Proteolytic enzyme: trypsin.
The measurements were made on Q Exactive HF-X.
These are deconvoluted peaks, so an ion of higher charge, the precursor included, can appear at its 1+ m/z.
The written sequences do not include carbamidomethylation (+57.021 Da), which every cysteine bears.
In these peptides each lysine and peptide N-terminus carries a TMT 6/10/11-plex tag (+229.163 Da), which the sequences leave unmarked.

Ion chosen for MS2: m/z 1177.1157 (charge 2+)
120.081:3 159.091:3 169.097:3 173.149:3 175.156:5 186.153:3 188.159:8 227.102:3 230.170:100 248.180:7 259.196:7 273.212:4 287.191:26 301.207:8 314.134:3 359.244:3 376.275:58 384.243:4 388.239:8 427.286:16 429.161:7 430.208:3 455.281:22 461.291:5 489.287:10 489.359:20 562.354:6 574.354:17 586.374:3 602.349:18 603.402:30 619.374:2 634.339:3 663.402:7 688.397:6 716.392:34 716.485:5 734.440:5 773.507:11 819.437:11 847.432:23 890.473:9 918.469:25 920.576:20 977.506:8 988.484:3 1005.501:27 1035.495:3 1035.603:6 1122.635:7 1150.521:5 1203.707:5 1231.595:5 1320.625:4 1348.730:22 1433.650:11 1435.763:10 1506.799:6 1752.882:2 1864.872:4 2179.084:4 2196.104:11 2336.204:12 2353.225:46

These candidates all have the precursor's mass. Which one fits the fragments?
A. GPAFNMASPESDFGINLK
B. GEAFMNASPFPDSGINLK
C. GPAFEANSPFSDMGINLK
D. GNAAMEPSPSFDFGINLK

Select A (GPAFNMASPESDFGINLK).

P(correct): 99%
Matched peaks: 120.081 [immonium F], 169.097 [PA internal], 227.102 [PE internal], 230.170 [cleaved tag], 259.196 [a1], 287.191 [b1], 314.134 [SPE internal], 376.275 [y1], 384.243 [b2], 427.286 [a3], 429.161 [PESD internal], 430.208 [PAFN internal], 455.281 [b3], 489.359 [y2], 574.354 [a4], 586.374 [y3-NH3], 602.349 [b4], 603.402 [y3], 688.397 [a5], 716.392 [b5], 716.485 [y4], 773.507 [y5], 819.437 [a6], 847.432 [b6], 890.473 [a7], 918.469 [b7], 920.576 [y6], 977.506 [a8], 988.484 [b8-NH3], 1005.501 [b8], 1035.603 [y7], 1122.635 [y8], 1231.595 [b10], 1348.730 [y10], 1433.650 [b12], 1435.763 [y11], 1506.799 [y12], 1864.872 [b16], 2353.225 [precursor]